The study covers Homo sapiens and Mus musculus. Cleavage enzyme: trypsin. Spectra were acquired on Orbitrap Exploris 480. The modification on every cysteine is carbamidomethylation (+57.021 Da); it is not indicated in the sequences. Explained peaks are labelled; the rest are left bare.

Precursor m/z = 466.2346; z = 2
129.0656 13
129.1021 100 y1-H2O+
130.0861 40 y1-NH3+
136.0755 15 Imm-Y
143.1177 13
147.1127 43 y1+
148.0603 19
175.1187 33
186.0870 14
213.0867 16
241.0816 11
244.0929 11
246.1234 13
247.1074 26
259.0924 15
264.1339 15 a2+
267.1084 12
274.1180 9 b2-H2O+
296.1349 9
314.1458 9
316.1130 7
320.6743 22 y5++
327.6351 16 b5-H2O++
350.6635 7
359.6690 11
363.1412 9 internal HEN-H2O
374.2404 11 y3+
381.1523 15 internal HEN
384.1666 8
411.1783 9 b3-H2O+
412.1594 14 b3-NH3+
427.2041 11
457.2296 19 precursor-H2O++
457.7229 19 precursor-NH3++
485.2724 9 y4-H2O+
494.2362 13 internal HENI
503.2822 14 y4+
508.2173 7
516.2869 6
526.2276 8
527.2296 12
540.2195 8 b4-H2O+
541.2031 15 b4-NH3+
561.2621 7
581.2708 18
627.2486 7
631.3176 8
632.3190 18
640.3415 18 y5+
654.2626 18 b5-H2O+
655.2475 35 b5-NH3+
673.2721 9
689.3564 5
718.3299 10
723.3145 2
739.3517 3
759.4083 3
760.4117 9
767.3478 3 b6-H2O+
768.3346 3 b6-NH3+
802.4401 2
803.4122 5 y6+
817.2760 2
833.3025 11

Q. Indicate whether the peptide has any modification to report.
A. Negative.

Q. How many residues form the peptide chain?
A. Residues: 7.

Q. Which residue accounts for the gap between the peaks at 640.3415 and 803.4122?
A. The two peaks differ by 163.0707; this matches tyrosine (Y), residue mass 163.0633.

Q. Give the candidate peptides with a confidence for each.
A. QYHENIK
Match probability: 99%

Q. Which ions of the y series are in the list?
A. y1, y3, y4, y5 and y6.

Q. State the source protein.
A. Nuclear receptor corepressor 2 (NCOR2, Q9Y618, Homo sapiens), residues 265 to 271 (other genes whose proteins hold it: 1).

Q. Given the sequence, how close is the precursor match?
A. The computed m/z is 466.2352; the error is therefore -1.4 ppm.

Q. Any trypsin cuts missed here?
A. Missed sites: 0.